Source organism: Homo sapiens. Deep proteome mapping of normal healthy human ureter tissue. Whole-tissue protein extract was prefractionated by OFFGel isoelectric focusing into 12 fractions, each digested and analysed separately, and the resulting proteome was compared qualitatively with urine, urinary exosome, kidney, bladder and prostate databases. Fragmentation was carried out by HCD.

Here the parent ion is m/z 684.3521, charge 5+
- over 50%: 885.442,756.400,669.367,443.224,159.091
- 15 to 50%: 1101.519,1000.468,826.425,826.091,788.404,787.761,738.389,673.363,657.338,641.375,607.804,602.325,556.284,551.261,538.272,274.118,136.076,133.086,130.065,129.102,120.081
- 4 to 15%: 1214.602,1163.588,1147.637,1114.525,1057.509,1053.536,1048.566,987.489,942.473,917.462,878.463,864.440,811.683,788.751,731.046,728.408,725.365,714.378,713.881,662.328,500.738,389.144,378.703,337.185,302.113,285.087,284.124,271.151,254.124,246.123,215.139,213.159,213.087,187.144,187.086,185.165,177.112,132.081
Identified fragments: Y immonium (136.076), W immonium (159.091), int. LV-CO (185.165), int. TL-CO (187.144), int. DP (213.087), int. LV (213.159), int. TL (215.139), int. SW-CO (246.123), b2-NH3 (254.124), b2 (271.151), int. SW (274.118), int. PDA (284.124), int. WD (302.113), y6^2 (337.185), b7^2 (378.703), int. SWD (389.144), y8^2 (443.224), y9^2 (500.738), b5-H2O (538.272), y10^2 (551.261), b5 (556.284), y5 (602.325), y11^2 (607.804), a6 (641.375), y12^2 (657.338), b6 (669.367), y6 (673.363), y13^2 (713.881), y13^2 isotope (714.378), a7 (728.408), y20^3 (731.046), b7-H2O (738.389), b7 (756.400), y23^3 (826.091), y23^3 isotope (826.425), b16^2 (864.440), y8 (885.442), b8 (942.473), b18-H2O^2 (987.489), y9 (1000.468), b9 (1057.509), y10 (1101.519), b10 (1114.525), y11 (1214.602)
Top hit: NRPTSISWDGLDSGKLYTLVLTDPDAPSRKD (0.99)
Elemental formula: C149H237N41O51
Order taken from the database: N1-R2, P3-S5, D12-L16, Y17-T18, P24-D25, P27-D31